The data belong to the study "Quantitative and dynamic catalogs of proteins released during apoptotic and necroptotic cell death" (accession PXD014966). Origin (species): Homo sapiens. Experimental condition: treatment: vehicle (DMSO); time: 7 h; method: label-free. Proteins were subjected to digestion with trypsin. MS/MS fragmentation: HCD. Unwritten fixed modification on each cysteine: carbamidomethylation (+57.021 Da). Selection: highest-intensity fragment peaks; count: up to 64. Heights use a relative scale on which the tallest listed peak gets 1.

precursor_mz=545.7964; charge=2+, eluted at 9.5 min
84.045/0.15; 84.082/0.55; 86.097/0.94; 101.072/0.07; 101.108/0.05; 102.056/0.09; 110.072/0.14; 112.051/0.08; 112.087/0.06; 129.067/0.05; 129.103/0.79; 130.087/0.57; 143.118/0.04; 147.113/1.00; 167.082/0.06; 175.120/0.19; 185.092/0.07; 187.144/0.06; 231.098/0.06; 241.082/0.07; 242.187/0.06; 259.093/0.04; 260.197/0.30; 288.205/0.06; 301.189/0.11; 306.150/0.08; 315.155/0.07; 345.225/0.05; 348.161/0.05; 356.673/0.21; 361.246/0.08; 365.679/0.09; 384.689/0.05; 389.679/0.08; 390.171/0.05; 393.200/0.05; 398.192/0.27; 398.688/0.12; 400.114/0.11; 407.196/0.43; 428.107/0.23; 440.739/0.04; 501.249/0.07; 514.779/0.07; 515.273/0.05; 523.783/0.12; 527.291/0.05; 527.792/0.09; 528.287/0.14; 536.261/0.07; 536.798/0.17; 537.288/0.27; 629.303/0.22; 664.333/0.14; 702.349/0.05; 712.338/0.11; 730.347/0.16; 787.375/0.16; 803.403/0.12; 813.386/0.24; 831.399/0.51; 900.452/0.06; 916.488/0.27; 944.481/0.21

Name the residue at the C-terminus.
That is lysine (K).

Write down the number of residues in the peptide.
It has 9 residues.

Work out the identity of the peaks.
mz,ion
147.113,y1
86.097,imm(L/I)
129.103,y1-H2O
130.087,y1-NH3
84.082,imm(K-NH3)
831.399,b7
407.196,b7-H2O^2
260.197,y2
537.288,precursor-NH3^2
916.488,a8
813.386,b7-H2O
629.303,b5
356.673,b6-H2O^2
944.481,b8
536.798,precursor-H2O^2
730.347,b6
84.045,imm(E-H2O)
803.403,a7
712.338,b6-H2O
102.056,imm(E)
365.679,b6^2
306.150,b5-H2O^2
361.246,y3
315.155,b5^2
101.072,imm(Q)
112.087,imm(R-NH3)
242.187,y2-H2O
101.108,imm(K)

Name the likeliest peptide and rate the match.
RENTQTTIK, probability 99%

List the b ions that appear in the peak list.
b5, b6, b7 and b8.

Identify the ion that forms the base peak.
The signal at m/z 147.113 corresponds to y1, namely the last residue (K), charge 1+.

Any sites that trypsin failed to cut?
Missed after R1; count 1.